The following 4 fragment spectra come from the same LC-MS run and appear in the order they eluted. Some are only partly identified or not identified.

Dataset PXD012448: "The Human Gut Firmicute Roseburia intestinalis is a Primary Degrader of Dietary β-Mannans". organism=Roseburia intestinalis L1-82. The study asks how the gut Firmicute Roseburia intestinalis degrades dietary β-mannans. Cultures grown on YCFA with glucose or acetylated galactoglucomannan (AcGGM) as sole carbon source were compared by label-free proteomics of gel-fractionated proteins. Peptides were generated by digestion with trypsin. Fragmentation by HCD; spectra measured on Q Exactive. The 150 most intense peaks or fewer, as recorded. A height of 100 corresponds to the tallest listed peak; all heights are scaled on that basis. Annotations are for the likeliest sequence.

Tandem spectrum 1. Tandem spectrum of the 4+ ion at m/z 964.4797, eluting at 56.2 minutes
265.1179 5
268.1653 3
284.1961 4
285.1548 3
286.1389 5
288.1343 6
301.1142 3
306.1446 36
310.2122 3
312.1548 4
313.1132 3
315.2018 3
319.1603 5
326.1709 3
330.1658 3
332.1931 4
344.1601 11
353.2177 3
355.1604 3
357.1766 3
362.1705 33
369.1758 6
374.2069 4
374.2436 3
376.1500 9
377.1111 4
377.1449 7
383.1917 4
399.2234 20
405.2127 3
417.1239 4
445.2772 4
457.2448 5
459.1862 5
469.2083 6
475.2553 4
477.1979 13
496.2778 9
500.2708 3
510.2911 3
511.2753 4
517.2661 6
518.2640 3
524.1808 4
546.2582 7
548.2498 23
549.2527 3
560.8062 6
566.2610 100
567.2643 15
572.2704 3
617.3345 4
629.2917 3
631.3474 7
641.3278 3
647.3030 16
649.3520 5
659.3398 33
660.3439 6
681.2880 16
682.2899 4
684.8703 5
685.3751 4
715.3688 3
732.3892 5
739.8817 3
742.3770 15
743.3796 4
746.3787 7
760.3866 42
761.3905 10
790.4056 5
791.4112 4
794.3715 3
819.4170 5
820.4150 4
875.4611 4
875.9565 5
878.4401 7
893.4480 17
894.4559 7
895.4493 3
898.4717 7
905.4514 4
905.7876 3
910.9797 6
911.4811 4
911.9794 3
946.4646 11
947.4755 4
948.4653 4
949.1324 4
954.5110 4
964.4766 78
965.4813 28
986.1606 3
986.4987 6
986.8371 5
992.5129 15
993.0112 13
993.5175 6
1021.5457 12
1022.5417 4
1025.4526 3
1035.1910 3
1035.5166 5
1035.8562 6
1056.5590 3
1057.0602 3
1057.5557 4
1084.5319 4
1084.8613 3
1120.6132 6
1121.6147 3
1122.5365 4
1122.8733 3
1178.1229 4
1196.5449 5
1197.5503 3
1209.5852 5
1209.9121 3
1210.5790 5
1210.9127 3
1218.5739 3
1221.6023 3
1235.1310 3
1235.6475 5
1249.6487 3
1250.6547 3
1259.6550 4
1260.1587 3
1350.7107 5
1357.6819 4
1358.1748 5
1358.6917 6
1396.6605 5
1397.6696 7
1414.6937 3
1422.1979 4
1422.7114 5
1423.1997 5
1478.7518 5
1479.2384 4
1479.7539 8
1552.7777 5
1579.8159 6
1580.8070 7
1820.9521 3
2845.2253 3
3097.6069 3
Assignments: y5 (617.3345) | y6 +E (746.3787) | y7 +F (893.4480) | y8 +K (1021.5457) | y8++ (511.2753) | y9 +V (1120.6132) | y9++ (560.8062) | y9+++ (374.2069) | y10 +E (1249.6487) | y11 +T (1350.7107) | y13 +GA (1478.7518) | y13++ (739.8817) | y14 +T (1579.8159) | y14++ (790.4056) | y16++ +GL (875.4611) | y17 +A (1820.9521) | y17++ (910.9797) | y18++ +Y (992.5129) | y19++ +K (1056.5590) | y22++ +DEL (1235.1310) | y24++ +NM (1357.6819) | y24+++ (905.4514) | y25++ +E (1422.1979) | y25+++ (948.4653) | y26+++ +L (986.1606) | y27+++ +F (1035.1910) | y29+++ +DM(ox) (1122.5365) | y31+++ +FN (1209.5852) | b3 +ILF (374.2436) | y16++ M+1 (875.9565) | y7 M+1 (894.4559) | y24+++ M+1 (905.7876) | y17++ M+1 (911.4811) | y17++ M+2 (911.9794) | y26+++ M+1 (986.4987) | y26+++ M+2 (986.8371) | y18++ M+1 (993.0112) | y18++ M+2 (993.5175) | y8 M+1 (1022.5417) | y27+++ M+1 (1035.5166) | y27+++ M+2 (1035.8562) | y19++ M+1 (1057.0602) | y19++ M+2 (1057.5557) | y9 M+1 (1121.6147) | y29+++ M+1 (1122.8733) | y31+++ M+1 (1209.9121) | y10 M+1 (1250.6547) | y24++ M+1 (1358.1748) | y25++ M+1 (1422.7114) | y13 M+1 (1479.7539) | y14 M+1 (1580.8070)
Candidate: ILFNDM(ox)FLENMDELKYAGLTGATEVKFENSIQR via the M+2 peak
Reliability: very likely
Runners-up: ILFN(deam)DM(ox)FLENMDELKYAGLTGATEVKFENSIQR via the M+1 peak, long shot
Deamidation and a 13C precursor both add about 1 Da.
Molecular formula: C171H266N42O55S2
Share of listed intensity explained: 24%
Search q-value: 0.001
From protein: CRISPR system Cms endoribonuclease Csm3 (csm3, C7G6C5)
Protein positions: 95-127

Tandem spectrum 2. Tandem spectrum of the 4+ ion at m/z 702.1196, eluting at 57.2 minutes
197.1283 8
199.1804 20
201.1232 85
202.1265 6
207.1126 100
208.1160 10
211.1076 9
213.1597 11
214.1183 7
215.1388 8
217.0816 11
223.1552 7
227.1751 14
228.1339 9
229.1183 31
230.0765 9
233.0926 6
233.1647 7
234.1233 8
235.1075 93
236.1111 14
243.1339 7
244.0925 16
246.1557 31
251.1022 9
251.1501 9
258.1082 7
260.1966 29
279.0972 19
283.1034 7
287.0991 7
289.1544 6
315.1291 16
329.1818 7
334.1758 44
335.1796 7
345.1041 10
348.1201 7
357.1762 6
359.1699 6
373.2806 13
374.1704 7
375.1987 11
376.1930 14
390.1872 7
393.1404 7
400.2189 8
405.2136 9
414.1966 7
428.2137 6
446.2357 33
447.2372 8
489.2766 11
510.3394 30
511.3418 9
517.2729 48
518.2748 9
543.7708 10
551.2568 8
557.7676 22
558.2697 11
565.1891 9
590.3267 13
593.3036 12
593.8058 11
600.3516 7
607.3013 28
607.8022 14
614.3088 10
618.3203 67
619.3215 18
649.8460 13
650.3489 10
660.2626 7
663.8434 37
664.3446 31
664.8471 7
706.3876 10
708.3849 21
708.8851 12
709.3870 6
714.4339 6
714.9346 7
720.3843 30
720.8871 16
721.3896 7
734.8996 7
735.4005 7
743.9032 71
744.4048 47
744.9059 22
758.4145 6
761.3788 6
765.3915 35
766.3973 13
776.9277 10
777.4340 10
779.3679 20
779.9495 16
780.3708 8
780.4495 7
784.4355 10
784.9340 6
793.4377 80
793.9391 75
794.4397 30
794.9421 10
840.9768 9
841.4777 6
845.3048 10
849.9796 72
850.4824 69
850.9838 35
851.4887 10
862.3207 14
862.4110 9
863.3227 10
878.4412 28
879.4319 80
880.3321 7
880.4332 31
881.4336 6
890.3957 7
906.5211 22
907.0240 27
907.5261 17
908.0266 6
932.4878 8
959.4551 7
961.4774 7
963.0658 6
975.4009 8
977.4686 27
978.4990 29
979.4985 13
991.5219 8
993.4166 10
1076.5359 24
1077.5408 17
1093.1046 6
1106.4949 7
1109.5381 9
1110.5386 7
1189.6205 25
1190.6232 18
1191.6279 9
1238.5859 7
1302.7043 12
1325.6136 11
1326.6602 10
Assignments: y2 +LK (260.1966) | y3 +I (373.2806) | y4 +H (510.3394) | y10++ (600.3516) | y12++ +TD (708.3849) | y13++ +A (743.9032) | y14++ +V (793.4377) | y15++ +I (849.9796) | y16++ +I (906.5211) | y17++ +L (963.0658) | b2 +EV (229.1183) | b8 (880.3321) | b9 +L (993.4166) | b10 +I (1106.4949) | y13-H2O++ (734.8996) | y14-H2O++ (784.4355) | y15-H2O++ (840.9768) | b2-H2O (211.1076) | b3-H2O (374.1704) | b6-H2O (660.2626) | b8-H2O (862.3207) | b9-H2O (975.4009) | a2 (201.1232) | int(DNG) (287.0991) | int(YDN) (393.1404) | a2 M+1 (202.1265) | y4 M+1 (511.3418) | y12++ M+1 (708.8851) | y12++ M+2 (709.3870) | y13-H2O++ M+1 (735.4005) | y13++ M+1 (744.4048) | y13++ M+2 (744.9059) | y14-H2O++ M+1 (784.9340) | y14++ M+1 (793.9391) | y14++ M+2 (794.4397) | y14++ M+3 (794.9421) | y15-H2O++ M+1 (841.4777) | y15++ M+1 (850.4824) | y15++ M+2 (850.9838) | y15++ M+3 (851.4887) | b8-H2O M+1 (863.3227) | y16++ M+1 (907.0240) | y16++ M+2 (907.5261) | y16++ M+3 (908.0266)
Candidate: EVYDNGDSLIIVATDRISAFDHILK via the M+1 peak
Reliability: very likely
Molecular formula: C125H198N32O41
Share of listed intensity explained: 37%
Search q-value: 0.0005
From protein: Phosphoribosylaminoimidazole-succinocarboxamide synthase (purC, C7GDM8)
Protein positions: 28-52

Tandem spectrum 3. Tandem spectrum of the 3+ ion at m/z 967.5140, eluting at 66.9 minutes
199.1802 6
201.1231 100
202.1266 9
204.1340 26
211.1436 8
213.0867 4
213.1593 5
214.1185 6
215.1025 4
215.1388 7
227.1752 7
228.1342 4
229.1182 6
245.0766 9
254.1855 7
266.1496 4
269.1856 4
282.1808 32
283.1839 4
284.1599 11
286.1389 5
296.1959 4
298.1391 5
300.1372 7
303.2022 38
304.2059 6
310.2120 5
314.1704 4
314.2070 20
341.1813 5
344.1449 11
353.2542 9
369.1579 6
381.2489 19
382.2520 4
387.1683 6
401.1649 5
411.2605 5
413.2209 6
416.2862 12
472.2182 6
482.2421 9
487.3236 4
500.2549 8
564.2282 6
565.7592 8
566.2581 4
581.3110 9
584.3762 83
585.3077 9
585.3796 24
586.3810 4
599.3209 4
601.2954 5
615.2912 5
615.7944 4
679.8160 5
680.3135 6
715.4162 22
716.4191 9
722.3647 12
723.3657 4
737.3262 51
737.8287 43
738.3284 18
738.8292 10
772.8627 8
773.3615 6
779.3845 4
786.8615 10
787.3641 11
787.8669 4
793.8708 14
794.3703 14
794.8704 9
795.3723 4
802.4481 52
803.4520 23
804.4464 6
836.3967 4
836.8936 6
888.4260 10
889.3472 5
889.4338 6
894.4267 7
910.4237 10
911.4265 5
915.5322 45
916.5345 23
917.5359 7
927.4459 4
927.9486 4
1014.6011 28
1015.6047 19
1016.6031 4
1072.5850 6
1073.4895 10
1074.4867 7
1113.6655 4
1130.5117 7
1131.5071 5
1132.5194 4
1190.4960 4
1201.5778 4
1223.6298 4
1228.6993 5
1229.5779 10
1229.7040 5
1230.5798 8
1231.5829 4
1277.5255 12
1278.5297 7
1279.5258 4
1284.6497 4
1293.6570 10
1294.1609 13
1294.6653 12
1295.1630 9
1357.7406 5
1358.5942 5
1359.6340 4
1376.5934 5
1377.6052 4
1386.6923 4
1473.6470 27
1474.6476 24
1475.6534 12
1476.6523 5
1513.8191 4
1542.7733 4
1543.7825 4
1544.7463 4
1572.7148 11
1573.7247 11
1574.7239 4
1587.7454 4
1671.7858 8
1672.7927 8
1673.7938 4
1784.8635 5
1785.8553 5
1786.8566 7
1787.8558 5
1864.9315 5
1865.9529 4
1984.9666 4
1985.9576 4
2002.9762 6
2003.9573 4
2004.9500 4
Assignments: y2 +GK (204.1340) | y3 +V (303.2022) | y4 +I (416.2862) | y5 +A (487.3236) | y6 +P (584.3762) | y7 +M (715.4162) | y8 +S (802.4481) | y9 +L (915.5322) | y10 +V (1014.6011) | y11 +V (1113.6655) | y12 +D (1228.6993) | y13 +E (1357.7406) | y15 +GV (1513.8191) | y25++ (1293.6570) | b2 +SI (201.1231) | b3 +L (314.2070) | b4 +P (411.2605) | b12 (1223.6298) | b13 +Y (1386.6923) | b14++ +G (722.3647) | b15 +V (1542.7733) | b17 +ED (1786.8566) | b19 +VV (1984.9666) | y25-H2O++ (1284.6497) | b3-H2O (296.1959) | int(IL-CO) (199.1802) | int(LP) (211.1436) | int(VL) (213.1593) | int(DV) (215.1025) | int(IL) (227.1752) | int(VE) (229.1182) | int(ED) (245.0766) | int(PVS-H2O) (266.1496) | int(PAI) (282.1808) | int(PVS) (284.1599) | int(GVE) (286.1389) | int(MPA) (300.1372) | int(LPV) (310.2120) | int(DVV) (314.1704) | int(PVSG) (341.1813) | int(VED) (344.1449) | int(PAIV) (381.2489) | int(SMPA) (387.1683) | int(GVED) (401.1649) | int(MPAI) (413.2209) | int(PVSGM) (472.2182) | int(PVSGMI) (585.3077) | b2 M+1 (202.1266) | int(PAI) M+1 (283.1839) | y3 M+1 (304.2059) | int(PAIV) M+1 (382.2520) | y6 M+1 (585.3796) | y6 M+2 (586.3810) | y7 M+1 (716.4191) | y8 M+1 (803.4520) | y9 M+1 (916.5345) | y9 M+2 (917.5359) | y10 M+1 (1015.6047) | y10 M+2 (1016.6031) | y12 M+1 (1229.7040) | y25++ M+1 (1294.1609) | y25++ M+2 (1294.6653) | y25++ M+3 (1295.1630) | b15 M+1 (1543.7825) | b17 M+1 (1787.8558) | b19 M+1 (1985.9576)
Candidate: SILPVSGMIHGMYGVEDVVLSMPAIVGK via the M+1 peak
Reliability: near certain
Molecular formula: C130H215N31O37S3
Share of listed intensity explained: 57%
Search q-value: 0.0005

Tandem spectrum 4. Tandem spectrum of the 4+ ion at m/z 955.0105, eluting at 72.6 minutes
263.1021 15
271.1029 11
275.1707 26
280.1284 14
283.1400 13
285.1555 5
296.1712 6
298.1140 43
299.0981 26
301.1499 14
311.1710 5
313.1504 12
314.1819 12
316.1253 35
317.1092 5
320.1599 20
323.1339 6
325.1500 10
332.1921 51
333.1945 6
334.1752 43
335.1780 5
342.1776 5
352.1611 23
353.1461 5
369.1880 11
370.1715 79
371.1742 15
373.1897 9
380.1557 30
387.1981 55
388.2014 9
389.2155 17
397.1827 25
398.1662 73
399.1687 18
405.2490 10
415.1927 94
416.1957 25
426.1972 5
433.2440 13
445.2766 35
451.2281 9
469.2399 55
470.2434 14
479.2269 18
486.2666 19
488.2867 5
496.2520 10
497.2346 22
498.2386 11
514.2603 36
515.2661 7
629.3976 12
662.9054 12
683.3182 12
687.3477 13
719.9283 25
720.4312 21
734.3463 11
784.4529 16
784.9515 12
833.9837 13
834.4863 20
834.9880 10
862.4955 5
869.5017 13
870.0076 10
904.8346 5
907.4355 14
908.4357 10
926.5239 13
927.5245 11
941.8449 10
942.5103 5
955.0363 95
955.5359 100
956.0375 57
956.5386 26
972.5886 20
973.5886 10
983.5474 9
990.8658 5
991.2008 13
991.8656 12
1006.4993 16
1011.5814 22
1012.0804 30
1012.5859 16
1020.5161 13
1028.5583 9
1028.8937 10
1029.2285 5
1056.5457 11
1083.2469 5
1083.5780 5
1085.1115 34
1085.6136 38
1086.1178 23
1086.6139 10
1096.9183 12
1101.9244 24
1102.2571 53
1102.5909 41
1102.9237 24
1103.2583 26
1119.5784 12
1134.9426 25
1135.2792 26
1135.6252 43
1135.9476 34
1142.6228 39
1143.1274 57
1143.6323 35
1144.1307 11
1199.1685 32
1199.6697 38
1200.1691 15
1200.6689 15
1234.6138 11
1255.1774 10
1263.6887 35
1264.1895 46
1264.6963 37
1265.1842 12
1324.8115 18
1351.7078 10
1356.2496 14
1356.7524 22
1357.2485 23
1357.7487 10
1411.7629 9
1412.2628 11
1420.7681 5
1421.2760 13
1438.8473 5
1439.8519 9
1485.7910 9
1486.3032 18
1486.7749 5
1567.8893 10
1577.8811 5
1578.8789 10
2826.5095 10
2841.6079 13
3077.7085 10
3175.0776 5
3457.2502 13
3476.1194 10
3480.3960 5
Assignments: y3 +GAK (275.1707) | y4 +G (332.1921) | y5 +L (445.2766) | y7 +AI (629.3976) | y10 +PFV (972.5886) | y13 +PVR (1324.8115) | y13++ (662.9054) | y14 +N (1438.8473) | y14++ (719.9283) | y15 +E (1567.8893) | y15++ (784.4529) | y16++ +V (833.9837) | y17++ +A (869.5017) | y18++ +N (926.5239) | y20++ +LG (1011.5814) | y21++ +F (1085.1115) | y22++ +D (1142.6228) | y23++ +I (1199.1685) | y24++ +E (1263.6887) | y25++ +K(cam) (1356.2496) | y27++ +MQ (1485.7910) | y27+++ (990.8658) | y28+++ +L (1028.5583) | y30+++ +GY (1101.9244) | y31+++ +V (1134.9426) | b4 (316.1253) | b5 +V (415.1927) | b6 +V (514.2603) | b8 +GY (734.3463) | y4-H2O (314.1819) | y24-NH3++ (1255.1774) | y26-NH3++ (1411.7629) | b4-H2O (298.1140) | b4-NH3 (299.0981) | b5-H2O (397.1827) | b5-NH3 (398.1662) | b6-H2O (496.2520) | b6-NH3 (497.2346) | a5 (387.1981) | a6 (486.2666) | int(DF) (263.1021) | int(SNV-H2O) (283.1400) | int(LGN) (285.1555) | int(SNV) (301.1499) | int(NPV) (311.1710) | int(VGY) (320.1599) | int(GYL) (334.1752) | int(GNAV) (342.1776) | int(LMQ) (373.1897) | int(VGYL) (433.2440) | y4 M+1 (333.1945) | int(GYL) M+1 (335.1780) | a5 M+1 (388.2014) | b5-NH3 M+1 (399.1687) | b5 M+1 (416.1957) | b6-NH3 M+1 (498.2386) | b6 M+1 (515.2661) | y14++ M+1 (720.4312) | y15++ M+1 (784.9515) | y16++ M+1 (834.4863) | y16++ M+2 (834.9880) | y17++ M+1 (870.0076) | y10 M+1 (973.5886) | y27+++ M+1 (991.2008) | y20++ M+1 (1012.0804) | y20++ M+2 (1012.5859) | y28+++ M+1 (1028.8937) | y28+++ M+2 (1029.2285) | y21++ M+1 (1085.6136) | y21++ M+2 (1086.1178) | y21++ M+3 (1086.6139) | y30+++ M+1 (1102.2571) | y30+++ M+2 (1102.5909) | y30+++ M+3 (1102.9237) | y31+++ M+1 (1135.2792) | y22++ M+1 (1143.1274) | y22++ M+2 (1143.6323) | y22++ M+3 (1144.1307) | y23++ M+1 (1199.6697) | y23++ M+2 (1200.1691) | y23++ M+3 (1200.6689) | y24++ M+1 (1264.1895) | y24++ M+2 (1264.6963) | y25++ M+1 (1356.7524) | y25++ M+2 (1357.2485) | y25++ M+3 (1357.7487) | y26-NH3++ M+1 (1412.2628) | y14 M+1 (1439.8519) | y27++ M+1 (1486.3032)
Candidate: GGSNVVGYLMQK(cam)EIDFLGNAVENPVRPFVAILGGAK
Reliability: likely
Runners-up: GGSNVVGYLM(cam)QKEIDFLGNAVENPVRPFVAILGGAK, long shot
Localization is not certain.